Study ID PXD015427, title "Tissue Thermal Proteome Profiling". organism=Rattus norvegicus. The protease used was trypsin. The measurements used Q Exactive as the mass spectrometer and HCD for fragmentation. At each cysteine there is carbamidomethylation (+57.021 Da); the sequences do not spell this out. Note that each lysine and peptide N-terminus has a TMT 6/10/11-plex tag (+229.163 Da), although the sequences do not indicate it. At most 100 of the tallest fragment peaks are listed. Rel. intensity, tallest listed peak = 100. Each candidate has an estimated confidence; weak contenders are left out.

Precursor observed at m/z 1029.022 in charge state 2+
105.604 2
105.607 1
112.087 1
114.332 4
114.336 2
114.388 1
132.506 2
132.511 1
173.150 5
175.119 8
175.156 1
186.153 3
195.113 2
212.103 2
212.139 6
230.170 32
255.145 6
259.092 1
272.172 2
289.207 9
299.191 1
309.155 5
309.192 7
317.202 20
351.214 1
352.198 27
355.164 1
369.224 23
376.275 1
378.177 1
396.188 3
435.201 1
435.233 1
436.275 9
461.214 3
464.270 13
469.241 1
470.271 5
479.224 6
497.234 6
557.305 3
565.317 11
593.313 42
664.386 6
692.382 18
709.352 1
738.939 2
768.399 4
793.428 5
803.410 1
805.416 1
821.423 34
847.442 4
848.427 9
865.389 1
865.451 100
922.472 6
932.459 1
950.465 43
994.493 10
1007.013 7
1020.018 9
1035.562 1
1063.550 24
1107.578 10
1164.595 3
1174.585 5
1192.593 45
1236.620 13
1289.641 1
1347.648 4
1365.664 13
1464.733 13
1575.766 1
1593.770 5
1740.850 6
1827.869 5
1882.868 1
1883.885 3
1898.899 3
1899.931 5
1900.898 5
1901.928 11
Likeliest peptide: SFEVEEIEPPNSTPPR
Posterior probability: 0.99
Elemental formula: C88[13C]4H142N21[15N]O31
Cleavages seen: 14 of 15
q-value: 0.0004
Order taken from the database: P10-N11
What each peak is:
ion	m/z
y1	175.119
y2	272.172
y3	369.224
y4	470.271
y5	557.305
y7	768.399
y8	865.451
y9	994.493
y10	1107.578
y11	1236.620
y12	1365.664
y13	1464.733
y14	1593.770
y15	1740.850
b1	317.202
b2	464.270
b3	593.313
b4	692.382
b5	821.423
b6	950.465
b7	1063.550
b8	1192.593
b9	1289.641
y2-NH3	255.145
y3-H2O	351.214
y3-NH3	352.198
y8-H2O	847.442
y8-NH3	848.427
y12-H2O	1347.648
y14-H2O	1575.766
b5-H2O	803.410
b6-H2O	932.459
b8-H2O	1174.585
a1	289.207
a2	436.275
a3	565.317
a4	664.386
a5	793.428
a6	922.472
a7	1035.562
a8	1164.595
prec-H2O 2+	1020.018
int PP	195.113
int PN	212.103
int EE	259.092
int PPN	309.155
int PPNS	396.188
int PPNST	497.234
imm(R-NH3)	112.087
whole tag	230.170